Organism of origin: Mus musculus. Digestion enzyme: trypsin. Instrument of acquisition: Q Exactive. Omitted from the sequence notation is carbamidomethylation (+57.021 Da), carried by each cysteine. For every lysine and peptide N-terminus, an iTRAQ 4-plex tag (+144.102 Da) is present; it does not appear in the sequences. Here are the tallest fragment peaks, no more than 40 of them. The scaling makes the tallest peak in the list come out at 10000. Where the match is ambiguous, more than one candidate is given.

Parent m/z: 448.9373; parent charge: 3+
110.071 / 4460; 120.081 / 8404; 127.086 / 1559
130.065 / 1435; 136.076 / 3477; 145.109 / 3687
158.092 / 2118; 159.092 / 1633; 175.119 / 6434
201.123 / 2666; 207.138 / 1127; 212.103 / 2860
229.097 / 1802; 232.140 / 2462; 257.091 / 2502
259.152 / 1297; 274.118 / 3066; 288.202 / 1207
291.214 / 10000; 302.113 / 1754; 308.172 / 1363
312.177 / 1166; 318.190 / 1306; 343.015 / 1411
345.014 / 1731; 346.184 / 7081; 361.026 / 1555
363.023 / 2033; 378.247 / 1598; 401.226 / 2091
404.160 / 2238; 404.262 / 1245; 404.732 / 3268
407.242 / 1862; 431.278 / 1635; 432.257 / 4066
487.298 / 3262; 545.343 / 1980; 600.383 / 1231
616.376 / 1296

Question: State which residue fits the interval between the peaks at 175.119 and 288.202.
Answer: Here the gap is 113.083, a match for leucine or isoleucine (L/I) with its residue mass of 113.084.

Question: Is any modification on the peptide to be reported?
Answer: No reportable modification.

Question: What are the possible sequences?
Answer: SSLLAEIQALR (high)

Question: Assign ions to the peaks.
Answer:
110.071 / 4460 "none"; 120.081 / 8404 "none"; 127.086 / 1559 "none"
130.065 / 1435 "none"; 136.076 / 3477 "none"; 145.109 / 3687 "intact tag"
158.092 / 2118 "y1-NH3"; 159.092 / 1633 "none"; 175.119 / 6434 "y1"
201.123 / 2666 "none"; 207.138 / 1127 "none"; 212.103 / 2860 "none"
229.097 / 1802 "none"; 232.140 / 2462 "b1"; 257.091 / 2502 "none"
259.152 / 1297 "none"; 274.118 / 3066 "none"; 288.202 / 1207 "y2"
291.214 / 10000 "none"; 302.113 / 1754 "none"; 308.172 / 1363 "none"
312.177 / 1166 "none"; 318.190 / 1306 "none"; 343.015 / 1411 "none"
345.014 / 1731 "none"; 346.184 / 7081 "none"; 361.026 / 1555 "none"
363.023 / 2033 "none"; 378.247 / 1598 "none"; 401.226 / 2091 "none"
404.160 / 2238 "none"; 404.262 / 1245 "a3"; 404.732 / 3268 "none"
407.242 / 1862 "none"; 431.278 / 1635 "none"; 432.257 / 4066 "b3"
487.298 / 3262 "y4"; 545.343 / 1980 "b4"; 600.383 / 1231 "y5"
616.376 / 1296 "b5"

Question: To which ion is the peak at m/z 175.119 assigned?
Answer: m/z 175.119 is identified as y1, representing the last residue (R), charge 1+.

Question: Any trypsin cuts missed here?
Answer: Zero.